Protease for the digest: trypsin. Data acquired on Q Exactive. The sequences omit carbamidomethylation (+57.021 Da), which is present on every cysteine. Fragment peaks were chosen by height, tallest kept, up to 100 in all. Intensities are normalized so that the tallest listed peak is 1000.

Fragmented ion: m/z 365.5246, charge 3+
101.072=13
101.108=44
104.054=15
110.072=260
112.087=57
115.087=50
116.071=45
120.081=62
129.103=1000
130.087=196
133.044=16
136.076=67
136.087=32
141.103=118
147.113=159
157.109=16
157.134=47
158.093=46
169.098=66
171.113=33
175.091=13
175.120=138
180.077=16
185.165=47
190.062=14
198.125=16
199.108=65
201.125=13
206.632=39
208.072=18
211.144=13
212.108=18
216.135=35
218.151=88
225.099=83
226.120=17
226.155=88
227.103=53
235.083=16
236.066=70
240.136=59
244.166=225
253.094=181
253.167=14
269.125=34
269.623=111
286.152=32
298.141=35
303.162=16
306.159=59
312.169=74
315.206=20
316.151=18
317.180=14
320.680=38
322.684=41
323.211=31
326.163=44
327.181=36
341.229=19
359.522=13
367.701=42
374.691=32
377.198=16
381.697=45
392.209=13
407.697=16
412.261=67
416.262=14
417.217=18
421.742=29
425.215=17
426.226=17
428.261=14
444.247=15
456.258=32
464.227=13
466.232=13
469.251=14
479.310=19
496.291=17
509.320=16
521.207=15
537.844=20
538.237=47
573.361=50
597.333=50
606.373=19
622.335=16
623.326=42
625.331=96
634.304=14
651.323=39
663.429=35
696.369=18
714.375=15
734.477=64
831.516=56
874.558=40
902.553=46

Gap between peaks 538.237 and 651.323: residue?
Subtraction gives 113.086, which matches the residue mass of leucine or isoleucine (L/I) (113.084).

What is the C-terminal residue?
K, lysine.

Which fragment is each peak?
y1 +K: 147.113
y2 +A: 218.151
y4 +PE: 444.247
y7^2 +ERL: 421.742
y8^3 +H: 327.181
b2 +DH: 253.094
b4 +ER: 538.237
b4^2: 269.623
b5 +L: 651.323
b5^2: 326.163
b6^2 +P: 374.691
y1-H2O: 129.103
y1-NH3: 130.087
y2-NH3: 201.125
b2-H2O: 235.083
b4-NH3: 521.207
a2: 225.099
a5: 623.326
precursor-H2O^3: 359.522
int PEA: 298.141
int ERLP: 496.291
immonium K: 101.108
immonium H: 110.072
immonium R-NH3: 112.087

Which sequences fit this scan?
DHERLPEAK - confident, 99%